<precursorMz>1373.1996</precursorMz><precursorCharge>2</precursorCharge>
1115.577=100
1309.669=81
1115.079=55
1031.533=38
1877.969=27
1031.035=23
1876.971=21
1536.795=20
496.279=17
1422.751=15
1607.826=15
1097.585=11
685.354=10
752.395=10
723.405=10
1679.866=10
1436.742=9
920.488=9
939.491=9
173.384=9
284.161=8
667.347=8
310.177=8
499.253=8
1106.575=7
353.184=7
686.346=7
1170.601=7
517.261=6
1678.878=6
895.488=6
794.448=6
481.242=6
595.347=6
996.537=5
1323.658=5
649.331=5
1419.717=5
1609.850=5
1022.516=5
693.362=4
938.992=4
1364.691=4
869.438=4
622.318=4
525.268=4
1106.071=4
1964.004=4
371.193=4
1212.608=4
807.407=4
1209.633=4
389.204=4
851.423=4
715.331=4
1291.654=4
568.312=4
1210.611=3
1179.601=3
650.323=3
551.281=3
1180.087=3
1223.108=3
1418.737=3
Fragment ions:
mz,ion
310.177,y(2)
496.279,y(4)
595.347,y(5)
723.405,y(7)
794.448,y(8)
895.488,y(9)
996.537,y(10)
1097.585,y(11)
1212.608,y(12)
1309.669,y(13)
1422.751,y(14)
1536.795,y(15)
1607.826,y(16)
1678.878,y(17)
1876.971,y(19)
938.992,y(19)++
1964.004,y(20)
1031.035,y(21)++
1115.079,y(23)++
389.204,b(4)
517.261,b(5)
685.354,b(7)
869.438,b(9)
1323.658,b(14)
1436.742,b(15)
1291.654,y(13)-H2O
1022.516,y(21)-NH3++
1106.071,y(23)-H2O++
1106.575,y(23)-NH3++
1170.601,y(24)-NH3++
284.161,b(3)-H2O
371.193,b(4)-H2O
499.253,b(5)-H2O
667.347,b(7)-H2O
851.423,b(9)-H2O
1418.737,b(15)-H2O
1419.717,b(15)-NH3
1364.691,precursor-NH3++
353.184,int(PAPS)
525.268,int(PSPTAA)
551.281,int(PAPSPT)
568.312,int(PTAANL)
939.491,y(19)++ isotope
1031.533,y(21)++ isotope
1115.577,y(23)++ isotope
1877.969,y(19) isotope
Potential peptides:
- TSLSQPAPSPTAANLPDTTTAGAVSVYK: 0.99
Modifications: none | Monoisotopic mass: 2744.3869 Da | Intensity explained: 87%

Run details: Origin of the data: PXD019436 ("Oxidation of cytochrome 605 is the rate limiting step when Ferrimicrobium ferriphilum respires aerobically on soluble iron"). organism=Ferrimicrobium acidiphilum DSM 19497. The sample: strain: DSM 19497; material: cells. Digestion: trypsin. Fragmentation: HCD; instrument: Orbitrap Fusion.